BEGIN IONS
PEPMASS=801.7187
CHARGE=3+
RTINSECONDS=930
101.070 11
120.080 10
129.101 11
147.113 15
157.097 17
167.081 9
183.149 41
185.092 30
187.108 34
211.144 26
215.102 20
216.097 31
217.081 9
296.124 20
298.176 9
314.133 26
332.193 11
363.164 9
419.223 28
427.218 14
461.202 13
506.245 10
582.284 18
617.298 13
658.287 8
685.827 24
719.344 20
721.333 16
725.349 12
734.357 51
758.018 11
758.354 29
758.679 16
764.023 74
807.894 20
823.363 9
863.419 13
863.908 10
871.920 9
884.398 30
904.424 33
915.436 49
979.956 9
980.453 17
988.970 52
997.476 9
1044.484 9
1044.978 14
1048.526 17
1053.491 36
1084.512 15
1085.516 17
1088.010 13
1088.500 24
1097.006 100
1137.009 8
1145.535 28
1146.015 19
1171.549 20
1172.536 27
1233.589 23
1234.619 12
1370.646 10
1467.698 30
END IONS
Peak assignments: none made
Proposed peptide: unknown
Observed mass: 2402.134 Da

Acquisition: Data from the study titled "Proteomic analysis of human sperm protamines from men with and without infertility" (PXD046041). Source species: Homo sapiens. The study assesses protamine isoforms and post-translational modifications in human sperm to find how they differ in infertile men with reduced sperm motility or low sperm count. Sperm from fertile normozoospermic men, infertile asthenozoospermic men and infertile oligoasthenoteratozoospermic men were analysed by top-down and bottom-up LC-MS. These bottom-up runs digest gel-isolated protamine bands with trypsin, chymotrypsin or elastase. Sample details: material: sperm; extract: acid-extracted protamines, gel bands of protamine 1 and 2. The sample was digested using trypsin. Measured on Orbitrap Fusion Lumos.